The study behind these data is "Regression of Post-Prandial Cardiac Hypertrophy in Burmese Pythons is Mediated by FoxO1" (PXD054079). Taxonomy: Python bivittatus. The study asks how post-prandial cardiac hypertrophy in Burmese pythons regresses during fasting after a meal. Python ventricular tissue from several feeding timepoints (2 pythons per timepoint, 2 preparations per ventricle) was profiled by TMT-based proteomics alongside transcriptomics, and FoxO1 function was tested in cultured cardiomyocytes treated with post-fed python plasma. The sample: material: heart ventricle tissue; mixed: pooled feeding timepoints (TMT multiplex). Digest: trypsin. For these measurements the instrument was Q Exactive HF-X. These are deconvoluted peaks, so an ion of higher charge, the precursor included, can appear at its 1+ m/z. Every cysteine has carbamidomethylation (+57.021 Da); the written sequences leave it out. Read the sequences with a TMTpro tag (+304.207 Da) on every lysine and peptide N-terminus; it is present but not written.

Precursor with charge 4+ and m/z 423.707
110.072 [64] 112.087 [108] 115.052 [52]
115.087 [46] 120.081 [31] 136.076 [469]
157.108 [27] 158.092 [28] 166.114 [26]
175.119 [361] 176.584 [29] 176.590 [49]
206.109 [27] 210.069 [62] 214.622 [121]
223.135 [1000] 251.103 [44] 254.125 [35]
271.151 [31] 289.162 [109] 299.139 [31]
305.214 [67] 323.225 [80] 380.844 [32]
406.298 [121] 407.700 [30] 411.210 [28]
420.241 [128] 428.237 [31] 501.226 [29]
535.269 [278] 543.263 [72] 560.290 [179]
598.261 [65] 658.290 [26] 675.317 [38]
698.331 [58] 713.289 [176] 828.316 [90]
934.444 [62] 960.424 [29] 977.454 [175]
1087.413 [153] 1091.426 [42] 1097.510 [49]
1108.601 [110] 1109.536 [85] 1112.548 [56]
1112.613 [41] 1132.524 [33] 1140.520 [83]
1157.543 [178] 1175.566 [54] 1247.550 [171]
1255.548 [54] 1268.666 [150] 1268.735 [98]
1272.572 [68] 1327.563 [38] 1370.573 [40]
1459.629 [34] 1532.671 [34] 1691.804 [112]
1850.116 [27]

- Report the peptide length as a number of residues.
  10 residues.

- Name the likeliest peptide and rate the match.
  DDYYRDDNRR, 0.99

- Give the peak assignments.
  112.09 immonium R-NH3
136.08 immonium Y
157.11 y1-H2O
158.09 y1-NH3
166.11 y2^2
175.12 y1
214.62 y3-NH3^2
223.14 y3^2
271.15 int NR
305.21 intact tag
407.70 y6-NH3^2
420.24 b1
428.24 y3-NH3
535.27 b2
543.26 y4-NH3
560.29 y4
598.26 int DYYR
658.29 y5-NH3
675.32 y5
698.33 b3
977.45 y7-NH3
1132.52 b6
1140.52 y8-NH3
1157.54 y8
1247.55 b7
1255.55 y9-NH3
1272.57 y9
1691.80 precursor

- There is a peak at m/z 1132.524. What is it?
  What appears at m/z 1132.524 is b6, namely the first 6 residues (DDYYRD), charge 1+.

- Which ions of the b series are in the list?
  b1, b2, b3, b6 and b7.